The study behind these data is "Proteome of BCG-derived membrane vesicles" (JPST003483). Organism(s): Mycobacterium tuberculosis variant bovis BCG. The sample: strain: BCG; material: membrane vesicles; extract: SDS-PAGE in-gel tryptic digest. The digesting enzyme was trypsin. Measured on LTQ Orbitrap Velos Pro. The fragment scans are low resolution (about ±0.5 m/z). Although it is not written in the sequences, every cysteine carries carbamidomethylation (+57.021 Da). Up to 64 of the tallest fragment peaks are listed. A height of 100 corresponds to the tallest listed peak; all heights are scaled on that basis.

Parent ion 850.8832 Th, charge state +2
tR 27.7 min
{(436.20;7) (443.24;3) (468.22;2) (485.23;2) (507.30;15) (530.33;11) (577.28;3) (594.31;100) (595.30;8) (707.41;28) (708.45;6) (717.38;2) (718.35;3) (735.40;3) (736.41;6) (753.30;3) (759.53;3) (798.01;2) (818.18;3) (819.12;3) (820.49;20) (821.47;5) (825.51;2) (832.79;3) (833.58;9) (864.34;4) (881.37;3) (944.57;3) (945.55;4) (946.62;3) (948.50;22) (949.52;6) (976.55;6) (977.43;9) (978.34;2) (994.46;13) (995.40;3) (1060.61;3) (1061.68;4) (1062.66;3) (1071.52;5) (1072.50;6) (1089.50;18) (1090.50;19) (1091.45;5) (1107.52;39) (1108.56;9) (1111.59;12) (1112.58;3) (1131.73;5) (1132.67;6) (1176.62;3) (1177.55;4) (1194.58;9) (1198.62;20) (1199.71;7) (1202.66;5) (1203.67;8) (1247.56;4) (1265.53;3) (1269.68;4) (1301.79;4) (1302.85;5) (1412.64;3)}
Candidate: DDNSASYQLISAM[+15.9949]NR, 0.99
Calculated monoisotopic mass: 1699.7472 Da; Share of listed intensity explained: 78%; Cleavages seen: 10 of 14; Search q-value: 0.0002; Species: Mycobacterium tuberculosis; Stretches of unproven order: D1-S4, N14-R15
Assignments:
436.20 y3
485.23 b5-H2O
507.30 y4
577.28 y5-NH3
594.31 y5
595.30 y5 M+1
707.41 y6
708.45 y6 M+1
735.40 b7-H2O
753.30 b7
820.49 y7
821.47 y7 M+1
864.34 b8-NH3
881.37 b8
948.50 y8
949.52 y8 M+1
977.43 b9-NH3
978.34 b9-NH3 M+1
994.46 b9
995.40 b9 M+1
1089.50 b10-H2O
1090.50 b10-NH3
1091.45 b10-NH3 M+1
1107.52 b10
1108.56 b10 M+1
1111.59 y9
1112.58 y9 M+1
1176.62 b11-H2O
1177.55 b11-NH3
1194.58 b11
1198.62 y10
1199.71 y10 M+1
1247.56 b12-H2O
1265.53 b12
1269.68 y11
1412.64 b13